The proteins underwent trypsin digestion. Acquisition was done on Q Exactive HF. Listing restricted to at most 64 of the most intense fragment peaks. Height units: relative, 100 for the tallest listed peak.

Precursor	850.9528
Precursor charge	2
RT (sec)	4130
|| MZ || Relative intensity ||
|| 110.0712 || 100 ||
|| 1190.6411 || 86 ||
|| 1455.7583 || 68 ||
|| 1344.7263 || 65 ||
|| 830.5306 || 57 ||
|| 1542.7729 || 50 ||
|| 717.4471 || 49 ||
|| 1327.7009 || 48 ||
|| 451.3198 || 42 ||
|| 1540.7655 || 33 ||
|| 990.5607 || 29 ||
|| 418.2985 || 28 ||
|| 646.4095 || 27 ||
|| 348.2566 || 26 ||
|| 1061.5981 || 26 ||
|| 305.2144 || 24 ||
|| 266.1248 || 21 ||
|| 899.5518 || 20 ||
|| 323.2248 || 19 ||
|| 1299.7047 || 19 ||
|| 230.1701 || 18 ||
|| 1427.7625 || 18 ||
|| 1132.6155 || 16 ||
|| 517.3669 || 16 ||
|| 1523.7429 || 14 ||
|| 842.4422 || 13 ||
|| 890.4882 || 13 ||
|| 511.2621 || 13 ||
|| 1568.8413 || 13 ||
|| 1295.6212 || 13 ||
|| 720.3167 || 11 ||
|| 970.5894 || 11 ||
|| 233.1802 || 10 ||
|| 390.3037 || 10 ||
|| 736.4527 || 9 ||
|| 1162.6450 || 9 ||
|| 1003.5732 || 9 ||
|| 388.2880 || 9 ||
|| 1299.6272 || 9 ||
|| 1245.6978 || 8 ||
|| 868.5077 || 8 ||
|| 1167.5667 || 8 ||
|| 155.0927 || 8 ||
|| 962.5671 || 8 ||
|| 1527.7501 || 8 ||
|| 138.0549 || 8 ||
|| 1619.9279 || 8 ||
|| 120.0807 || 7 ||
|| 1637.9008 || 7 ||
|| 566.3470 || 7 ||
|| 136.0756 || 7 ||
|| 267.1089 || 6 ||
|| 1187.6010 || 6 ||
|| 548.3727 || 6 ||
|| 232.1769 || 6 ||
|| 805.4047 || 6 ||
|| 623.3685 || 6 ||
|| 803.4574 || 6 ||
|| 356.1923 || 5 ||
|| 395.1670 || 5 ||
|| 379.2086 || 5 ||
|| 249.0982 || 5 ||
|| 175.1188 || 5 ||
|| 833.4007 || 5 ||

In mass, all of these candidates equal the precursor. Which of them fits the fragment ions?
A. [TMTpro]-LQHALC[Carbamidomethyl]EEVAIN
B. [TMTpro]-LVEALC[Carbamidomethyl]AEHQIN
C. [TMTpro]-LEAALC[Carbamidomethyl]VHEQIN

Choose B, [TMTpro]-LVEALC[Carbamidomethyl]AEHQIN. Matching b and y ions: 3 for A, 12 for B and 5 for C.

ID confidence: 0.99
Explained peaks:
| m/z | ion |
|---|---|
| 511.26 | y4+ |
| 418.30 | b1+ |
| 517.37 | b2+ |
| 646.41 | b3+ |
| 717.45 | b4+ |
| 830.53 | b5+ |
| 990.56 | b6+ |
| 1061.60 | b7+ |
| 1190.64 | b8+ |
| 1327.70 | b9+ |
| 1455.76 | b10+ |
| 1568.84 | b11+ |
| 356.19 | y3-H2O+ |
| 390.30 | a1+ |
| 962.57 | a6+ |
| 1162.65 | a8+ |
| 1299.70 | a9+ |
| 1427.76 | a10+ |
| 842.44 | precursor-NH3++ |
| 249.10 | EH-H2O internal |
| 266.12 | HQ internal |
| 267.11 | EH internal |
| 379.21 | HQI internal |
| 395.17 | EHQ internal |
| 110.07 | Imm-H |
| 305.21 | cleaved tag |